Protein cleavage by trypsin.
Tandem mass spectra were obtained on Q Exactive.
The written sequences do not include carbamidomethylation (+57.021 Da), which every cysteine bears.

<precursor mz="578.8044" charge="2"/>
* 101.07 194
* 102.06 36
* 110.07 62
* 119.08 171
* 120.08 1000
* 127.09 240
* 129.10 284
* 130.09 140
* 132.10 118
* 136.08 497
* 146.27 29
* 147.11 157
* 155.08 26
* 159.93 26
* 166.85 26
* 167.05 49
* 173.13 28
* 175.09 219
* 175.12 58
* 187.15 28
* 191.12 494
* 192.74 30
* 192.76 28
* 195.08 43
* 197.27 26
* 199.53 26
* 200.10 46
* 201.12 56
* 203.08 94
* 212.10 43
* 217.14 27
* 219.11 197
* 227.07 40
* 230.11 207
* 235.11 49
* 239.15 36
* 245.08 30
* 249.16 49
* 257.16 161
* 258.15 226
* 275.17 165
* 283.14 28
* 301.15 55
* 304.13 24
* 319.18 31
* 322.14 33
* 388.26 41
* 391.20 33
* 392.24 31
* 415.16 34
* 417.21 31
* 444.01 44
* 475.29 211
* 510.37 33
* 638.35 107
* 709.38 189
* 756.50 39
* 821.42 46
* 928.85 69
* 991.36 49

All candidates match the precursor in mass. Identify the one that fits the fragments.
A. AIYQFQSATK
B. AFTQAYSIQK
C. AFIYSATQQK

B - AFTQAYSIQK.

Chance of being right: 0.99
Annotated peaks: 147.11 y_1; 275.17 y_2; 388.26 y_3; 475.29 y_4; 638.35 y_5; 709.38 y_6; 219.11 b_2; 129.10 y_1-H2O; 130.09 y_1-NH3; 257.16 y_2-H2O; 258.15 y_2-NH3; 191.12 a_2; 173.13 internal SI-CO; 200.10 internal QA; 201.12 internal SI; 212.10 internal TQ-H2O; 230.11 internal TQ; 235.11 internal AY; 283.14 internal TQA-H2O; 301.15 internal TQA; 101.07 immonium Q; 120.08 immonium F; 136.08 immonium Y